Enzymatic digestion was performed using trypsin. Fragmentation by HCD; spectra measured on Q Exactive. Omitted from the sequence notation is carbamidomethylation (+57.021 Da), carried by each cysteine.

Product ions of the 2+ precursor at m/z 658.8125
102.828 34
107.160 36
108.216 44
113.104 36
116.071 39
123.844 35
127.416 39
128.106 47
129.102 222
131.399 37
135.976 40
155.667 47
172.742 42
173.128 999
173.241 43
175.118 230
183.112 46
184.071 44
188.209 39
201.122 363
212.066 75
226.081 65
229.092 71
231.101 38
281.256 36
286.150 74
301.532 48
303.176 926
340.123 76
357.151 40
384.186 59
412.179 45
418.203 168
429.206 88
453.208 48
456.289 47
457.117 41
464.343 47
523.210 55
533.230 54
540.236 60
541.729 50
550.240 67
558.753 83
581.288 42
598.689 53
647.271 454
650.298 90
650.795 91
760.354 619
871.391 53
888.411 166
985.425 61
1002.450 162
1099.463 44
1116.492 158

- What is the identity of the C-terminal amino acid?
  The residue is arginine (R).

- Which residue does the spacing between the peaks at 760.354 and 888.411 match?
  Peak-to-peak difference 128.057; matches glutamine (Q), residue mass 128.059.

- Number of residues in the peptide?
  Residues: 11.

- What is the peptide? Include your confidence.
  SLNNQLNDDQR
Confidence: 99%
Other contenders: none

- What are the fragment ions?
  173.128 a2
303.176 y2
760.354 y6
647.271 y5
201.122 b2
175.118 y1
418.203 y3
888.411 y7
1002.450 y8
1116.492 y9
650.795 precursor-NH3++ 13C
650.298 precursor-NH3++
429.206 b4
558.753 y9++
286.150 y2-NH3
229.092 internal-NN
550.240 y9-NH3++
985.425 y8-NH3
540.236 b5-NH3
533.230 y4
871.391 y7-NH3
183.112 b2-H2O
412.179 b4-NH3
1099.463 y9-NH3
357.151 internal-NNQ

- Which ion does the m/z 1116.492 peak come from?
  m/z 1116.492 corresponds to y9, i.e. the last 9 residues (NNQLNDDQR), charge 1+.